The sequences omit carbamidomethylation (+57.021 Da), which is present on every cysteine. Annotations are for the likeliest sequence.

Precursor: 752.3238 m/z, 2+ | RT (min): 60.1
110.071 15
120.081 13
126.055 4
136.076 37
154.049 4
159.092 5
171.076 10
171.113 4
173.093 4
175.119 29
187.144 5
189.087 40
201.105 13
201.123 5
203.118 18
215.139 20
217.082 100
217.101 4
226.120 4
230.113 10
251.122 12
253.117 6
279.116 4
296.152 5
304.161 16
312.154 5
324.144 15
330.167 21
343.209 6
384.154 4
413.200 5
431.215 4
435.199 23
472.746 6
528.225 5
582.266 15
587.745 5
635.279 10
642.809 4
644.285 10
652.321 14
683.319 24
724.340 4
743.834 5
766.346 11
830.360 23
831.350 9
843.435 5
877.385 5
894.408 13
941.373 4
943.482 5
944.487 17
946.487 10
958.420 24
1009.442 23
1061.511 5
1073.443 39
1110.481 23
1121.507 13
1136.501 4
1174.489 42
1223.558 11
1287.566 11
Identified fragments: b2 217.082; y9 1174.489; a2 189.087; y8 1073.443; y1 175.119; y7 958.420; y5 683.319; y8-CH4SO 1009.442; y6 830.360; y3 435.199; b3 330.167; int(LT) 215.139; y2 304.161; y4 582.266; Imm-F 120.081; int(FM-CO) 251.122; y10 1287.566; y10-H2O++ 635.279; y10++ 644.285; int(LT-CO) 187.144; b3-H2O 312.154; b4-H2O 413.200; y9++ 587.745; b5-H2O 528.225; b4 431.215; int(FM) 279.116; b10-CH4SO 1136.501
Putative peptide: SELTDQM(+15.99)TFMER (high, 99%)
Modifications: oxidation on M7; Chemical formula: C61H98N16O24S2; Mass error: -3.4 ppm; Matched intensity: 61%; Backbone bonds with an ion: 10 of 11; Protein match: UDP-glucuronosyltransferase 2B7 (UGT2B7, P16662); Location: 199-210; Precursor neutral mass: 1502.633 Da

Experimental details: The sample material stems from Homo sapiens. Experimental condition: method: Q Exactive, LC-MS/MS. Ions fragmented via HCD.